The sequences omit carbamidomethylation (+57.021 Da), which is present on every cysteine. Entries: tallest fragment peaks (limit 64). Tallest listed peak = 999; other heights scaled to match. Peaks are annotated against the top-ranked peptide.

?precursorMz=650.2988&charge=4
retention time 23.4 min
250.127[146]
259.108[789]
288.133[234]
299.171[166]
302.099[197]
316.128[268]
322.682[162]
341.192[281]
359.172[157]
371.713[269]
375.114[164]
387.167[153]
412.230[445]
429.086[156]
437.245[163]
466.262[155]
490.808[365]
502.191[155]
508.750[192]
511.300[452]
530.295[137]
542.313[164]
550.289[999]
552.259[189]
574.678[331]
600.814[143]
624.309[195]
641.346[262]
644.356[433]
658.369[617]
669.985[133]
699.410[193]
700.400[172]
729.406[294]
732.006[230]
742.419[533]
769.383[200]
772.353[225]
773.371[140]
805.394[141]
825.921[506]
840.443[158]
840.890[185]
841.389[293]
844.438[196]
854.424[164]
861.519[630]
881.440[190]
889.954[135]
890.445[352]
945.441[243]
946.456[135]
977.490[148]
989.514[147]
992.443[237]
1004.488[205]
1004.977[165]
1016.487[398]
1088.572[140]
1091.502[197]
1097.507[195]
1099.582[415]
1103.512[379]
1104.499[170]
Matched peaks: {"341.192": "y3", "412.230": "y4", "511.300": "y5", "658.369": "y6", "729.406": "y7", "844.438": "y8", "1016.487": "y10", "508.750": "y10++", "1103.512": "y11", "552.259": "y11++", "772.353": "y15++", "840.890": "y16++", "1004.488": "y19++", "669.985": "y19+++", "1097.507": "y21++", "732.006": "y21+++", "641.346": "y6-NH3", "259.108": "b2-H2O", "316.128": "b3-H2O", "387.167": "b4-H2O", "502.191": "b5-H2O", "302.099": "internal-DAD", "375.114": "internal-SGDD", "841.389": "y16++ M+1"}
Sequence: EFGADADLVHPDEVSGDDAFVAHGK (near certain)
Calculated mass: 2597.1670 Da; Precursor error: -0.4 ppm; Bond coverage: 12 of 24; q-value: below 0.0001; Measured neutral mass: 2597.166 Da; Residues the ladder does not order: E1-A4, D5-A6, D7-V9, P11-V14, G16-D17, H23-K25

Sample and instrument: The biological source of the sample is Myxococcus xanthus. The study asks how the diguanylate cyclase DmxA is recruited to the cell division site in Myxococcus xanthus and how its cytokinesis-timed c-di-GMP burst yields phenotypically similar daughter cells. Proximity labelling with miniTurbo-tagged baits (DmxA, FtsK) versus an sfGFP-miniTurbo control was used in cephalexin-treated cells to find divisome partners. Conditions of this sample: material: cells; treatment: biotin 100 µM and cephalexin 35 µg/ml; time: 4 h; medium: 1% CTT liquid medium; extract: streptavidin enrichment of biotinylated proteins, on-bead tryptic digest. The proteins had been digested by trypsin. Tandem mass spectra were obtained on Orbitrap Exploris 480 by means of HCD fragmentation.